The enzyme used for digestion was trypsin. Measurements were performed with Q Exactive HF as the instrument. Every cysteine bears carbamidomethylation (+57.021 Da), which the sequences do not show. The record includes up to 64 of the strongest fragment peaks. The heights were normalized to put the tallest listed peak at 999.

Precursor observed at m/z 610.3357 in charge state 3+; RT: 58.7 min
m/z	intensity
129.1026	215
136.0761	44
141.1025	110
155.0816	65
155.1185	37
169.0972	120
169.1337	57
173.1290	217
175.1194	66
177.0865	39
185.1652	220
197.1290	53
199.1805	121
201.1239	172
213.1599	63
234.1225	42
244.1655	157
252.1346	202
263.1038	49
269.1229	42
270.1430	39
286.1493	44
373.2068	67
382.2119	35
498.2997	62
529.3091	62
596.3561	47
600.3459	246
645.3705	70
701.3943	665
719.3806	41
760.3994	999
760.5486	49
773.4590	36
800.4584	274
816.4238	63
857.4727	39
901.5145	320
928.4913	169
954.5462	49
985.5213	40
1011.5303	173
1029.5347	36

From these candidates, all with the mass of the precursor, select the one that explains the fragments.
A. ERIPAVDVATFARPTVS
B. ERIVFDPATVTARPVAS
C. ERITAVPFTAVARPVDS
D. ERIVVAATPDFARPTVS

Candidate B.

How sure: 99%
Peak assignments: 177.0865: y2; 373.2068: y4; 529.3091: y5; 600.3459: y6; 701.3943: y7; 800.4584: y8; 901.5145: y9; 286.1493: b2; 498.2997: b4; 645.3705: b5; 760.3994: b6; 928.4913: b8; 1029.5347: b9; 954.5462: y10-H2O; 269.1229: b2-NH3; 382.2119: b3-NH3; 1011.5303: b9-H2O; 141.1025: int. PA-CO; 169.0972: int. PA; 169.1337: int. PV-CO; 173.1290: int. TV-CO; 185.1652: int. IV-CO; 197.1290: int. PV; 201.1239: int. TV; 213.1599: int. IV; 252.1346: int. PAT-H2O; 263.1038: int. FD; 270.1430: int. PAT